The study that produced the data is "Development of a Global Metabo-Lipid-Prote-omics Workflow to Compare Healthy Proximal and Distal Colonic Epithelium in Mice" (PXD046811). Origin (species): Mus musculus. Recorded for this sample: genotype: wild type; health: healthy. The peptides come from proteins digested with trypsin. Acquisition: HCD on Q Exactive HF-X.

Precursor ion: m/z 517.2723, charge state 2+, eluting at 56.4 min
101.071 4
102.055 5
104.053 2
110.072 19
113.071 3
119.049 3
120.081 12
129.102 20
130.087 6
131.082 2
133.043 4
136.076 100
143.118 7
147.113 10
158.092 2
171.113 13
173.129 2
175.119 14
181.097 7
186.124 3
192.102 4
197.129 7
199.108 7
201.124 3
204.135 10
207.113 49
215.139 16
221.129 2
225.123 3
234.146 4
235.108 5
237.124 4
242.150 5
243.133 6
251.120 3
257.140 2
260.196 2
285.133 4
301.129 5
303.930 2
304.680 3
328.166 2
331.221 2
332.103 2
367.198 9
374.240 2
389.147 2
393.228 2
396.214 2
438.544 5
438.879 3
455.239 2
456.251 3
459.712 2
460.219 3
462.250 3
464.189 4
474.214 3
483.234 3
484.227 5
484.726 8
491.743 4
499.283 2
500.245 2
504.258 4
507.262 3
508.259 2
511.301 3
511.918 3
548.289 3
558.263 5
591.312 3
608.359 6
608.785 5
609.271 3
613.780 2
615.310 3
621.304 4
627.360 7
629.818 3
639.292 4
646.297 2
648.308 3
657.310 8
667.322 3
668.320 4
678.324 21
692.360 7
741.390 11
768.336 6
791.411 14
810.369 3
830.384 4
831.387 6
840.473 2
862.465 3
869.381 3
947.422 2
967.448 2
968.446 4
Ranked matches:
* ELLGNC(+57.02)LSK [0.99]
Modifications: carbamidomethylation on C6
Explained intensity: 19%
Bonds covered: 6 of 8
Protein: Rab15 effector protein (Rep15, Q9D7T1)
Residues: 207-215
Species: Mus musculus
Measured neutral mass: 1032.530 Da
Peak labels:
y1	147.113
y2	234.146
y4	507.262
y5	621.304
y6	678.324
y7	791.411
y7²⁺	396.214
b2	243.133
y1-H2O	129.102
y1-NH3	130.087
b2-H2O	225.123
a1	102.055
a2	215.139
Imm-C(cam)	133.043
Probable co-eluting peptide: AYPTFHYYHYGK, 3+, precursor 516.24. Ions: y2 204.135, b2 235.108, y3 367.198, y4 504.258, y5 667.322, y6 830.384, y7 967.448